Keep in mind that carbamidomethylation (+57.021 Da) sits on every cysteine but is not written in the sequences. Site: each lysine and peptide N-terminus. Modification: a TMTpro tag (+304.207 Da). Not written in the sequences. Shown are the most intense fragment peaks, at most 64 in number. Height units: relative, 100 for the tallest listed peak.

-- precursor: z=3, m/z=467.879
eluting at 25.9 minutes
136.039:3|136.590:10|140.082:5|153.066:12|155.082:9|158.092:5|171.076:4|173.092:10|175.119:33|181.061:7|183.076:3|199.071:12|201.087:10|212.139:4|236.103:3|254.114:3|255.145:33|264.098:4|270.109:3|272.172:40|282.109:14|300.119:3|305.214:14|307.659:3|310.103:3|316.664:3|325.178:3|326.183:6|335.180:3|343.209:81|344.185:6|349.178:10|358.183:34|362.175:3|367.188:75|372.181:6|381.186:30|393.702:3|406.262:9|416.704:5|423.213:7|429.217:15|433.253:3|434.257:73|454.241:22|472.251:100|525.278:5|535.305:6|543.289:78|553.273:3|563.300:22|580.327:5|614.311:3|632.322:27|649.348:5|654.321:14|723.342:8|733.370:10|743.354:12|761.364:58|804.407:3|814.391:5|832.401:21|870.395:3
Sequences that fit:
* EES(ph)EAEAPR (prob. 99%)
Modified residues: phosphorylation on S3
Formula: C48[13C]7H90N13[15N]2O25P
Backbone bonds with an ion: 7 of 8
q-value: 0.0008
Protein match: Nestin (NES, P48681)
Taxon: Homo sapiens
Precursor neutral mass: 1400.615 Da
Order not fixed by the main ion series: S3-E4
Peaks accounted for:
175.119,y_1 +R
272.172,y_2 +P
136.590,y_2++
343.209,y_3 +A
472.251,y_4 +E
543.289,y_5 +A
434.257,b_1 +E
563.300,b_2 +E
158.092,y_1-NH3
255.145,y_2-NH3
326.183,y_3-NH3
454.241,y_4-H2O
525.278,y_5-H2O
654.321,y_6-H2O
870.395,y_8-H3PO4
632.322,b_3-H3PO4
761.364,b_4-H3PO4
832.401,b_5-H3PO4
406.262,a_1
535.305,a_2
173.092,int EA-CO
183.076,int EA-H2O
201.087,int EA
305.214,tag ion

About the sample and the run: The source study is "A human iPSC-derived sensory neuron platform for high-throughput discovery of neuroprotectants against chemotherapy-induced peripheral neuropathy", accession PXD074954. The sample under study is from Homo sapiens. Sample conditions: run type: fraction series; extract: Fe-NTA phosphopeptide enrichment; fraction: 5. The digestion used trypsin. How were the spectra acquired? On Orbitrap Ascend, using HCD.